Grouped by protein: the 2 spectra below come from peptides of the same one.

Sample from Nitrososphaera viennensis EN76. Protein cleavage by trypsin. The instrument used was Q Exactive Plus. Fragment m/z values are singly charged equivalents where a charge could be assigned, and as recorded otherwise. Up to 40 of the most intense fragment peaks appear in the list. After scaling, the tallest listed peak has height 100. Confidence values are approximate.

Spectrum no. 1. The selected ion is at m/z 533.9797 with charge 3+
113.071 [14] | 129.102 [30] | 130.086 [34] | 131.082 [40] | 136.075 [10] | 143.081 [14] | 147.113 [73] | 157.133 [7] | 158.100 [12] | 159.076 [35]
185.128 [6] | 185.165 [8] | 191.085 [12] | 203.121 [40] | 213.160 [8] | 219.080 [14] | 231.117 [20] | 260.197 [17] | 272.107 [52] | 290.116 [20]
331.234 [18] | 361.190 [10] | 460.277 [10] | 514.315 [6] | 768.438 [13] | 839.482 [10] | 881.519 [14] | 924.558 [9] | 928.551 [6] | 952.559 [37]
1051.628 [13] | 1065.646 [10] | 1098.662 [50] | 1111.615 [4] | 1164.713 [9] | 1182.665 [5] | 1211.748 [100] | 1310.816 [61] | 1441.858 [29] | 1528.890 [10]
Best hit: ASMVLAVNRVVEAIK
Confidence: 99%
Interpreted peaks:
y(11) 1211.748
y(1) 147.113
y(12) 1310.816
b(3)-18 272.107
y(10) 1098.662
int(MV-28) 203.121
a(2) 131.082
b(2) 159.076
y(1)-17 130.086
y(1)-18 129.102
y(13) 1441.858
int(MV) 231.117
b(3) 290.116
y(3) 331.234
y(2) 260.197
int(SM) 219.080
int(SM-28) 191.085
y(4) 460.277
y(14) 1528.890
int(VL-28) 185.165
int(VL) 213.160
int(LA-28) 157.133
y(9)(2+) 514.315
y(8) 928.551
int(LA) 185.128

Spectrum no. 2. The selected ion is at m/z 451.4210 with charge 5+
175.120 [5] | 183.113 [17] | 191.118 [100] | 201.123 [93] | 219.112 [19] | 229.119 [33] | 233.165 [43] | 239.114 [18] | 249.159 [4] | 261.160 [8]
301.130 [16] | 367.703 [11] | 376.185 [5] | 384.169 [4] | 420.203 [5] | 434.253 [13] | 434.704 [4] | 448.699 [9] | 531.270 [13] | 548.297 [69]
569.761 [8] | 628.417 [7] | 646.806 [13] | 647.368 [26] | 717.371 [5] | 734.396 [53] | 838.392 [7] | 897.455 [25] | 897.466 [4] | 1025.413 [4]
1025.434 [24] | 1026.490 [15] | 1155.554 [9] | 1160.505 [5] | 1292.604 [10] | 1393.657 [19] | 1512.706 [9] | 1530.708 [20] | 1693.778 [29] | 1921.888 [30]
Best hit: AFLDIYHTHEEYSVNMRK
Confidence: 99%
Interpreted peaks:
a(2) 191.118
int(LD-28) 201.123
y(4) 548.297
y(6) 734.396
int(FL-28) 233.165
int(LD) 229.119
y(15) 1921.888
y(13) 1693.778
y(5) 647.368
y(12) 1530.708
y(11) 1393.657
b(2) 219.112
int(HT) 239.114
int(YH) 301.130
y(10)(2+) 646.806
y(3) 434.253
y(4)-17 531.270
y(6)(2+) 367.703
y(10) 1292.604
y(12)-18 1512.706
y(9) 1155.554
y(9)-17(2+) 569.761
int(FL) 261.160
y(13)-18(2+) 838.392
int(FLD) 376.185
y(6)-17 717.371
y(7) 897.466

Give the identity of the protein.
Glutamate dehydrogenase (gdhA, A0A060HPJ2).

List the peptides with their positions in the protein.
AFLDIYHTHEEYSVNMRK (379-396), ASMVLAVNRVVEAIK (397-411).

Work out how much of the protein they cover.
Of 417 residues, they cover 33 (8%).